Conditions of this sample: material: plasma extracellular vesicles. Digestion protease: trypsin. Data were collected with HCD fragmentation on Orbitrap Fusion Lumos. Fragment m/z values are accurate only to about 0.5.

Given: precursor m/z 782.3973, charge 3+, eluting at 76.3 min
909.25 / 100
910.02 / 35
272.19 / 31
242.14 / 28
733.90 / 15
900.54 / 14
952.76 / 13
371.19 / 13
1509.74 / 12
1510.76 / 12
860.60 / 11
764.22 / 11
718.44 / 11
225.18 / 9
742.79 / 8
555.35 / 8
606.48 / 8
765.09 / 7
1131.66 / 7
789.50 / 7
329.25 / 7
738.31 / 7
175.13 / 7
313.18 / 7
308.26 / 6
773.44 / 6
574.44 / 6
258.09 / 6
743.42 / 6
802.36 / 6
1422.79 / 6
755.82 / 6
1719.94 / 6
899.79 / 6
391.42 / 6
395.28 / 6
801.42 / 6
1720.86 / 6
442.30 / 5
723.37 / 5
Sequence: IQEASPPISGSFDVQAYGHTLK (very strong)
Modifications: none; Calculated mass: 2344.1699 Da; Intensity explained: 57%; Bond coverage: 12 of 21; Residues whose order the peaks leave open: I1-Q2, G10-F12, D13-Q15, G18-K22
Peak identities:
909.25,y17^2
242.14,b2
952.76,y18^2
371.19,b3
1509.74,y14
1510.76,y14 isotope
860.60,y16^2
718.44,y6
225.18,b2-NH3
555.35,y5
606.48,y17^3
1131.66,y10
789.50,y7
1422.79,y13
1719.94,y16
395.28,y7^2
1720.86,y16 isotope
442.30,b4
723.37,b7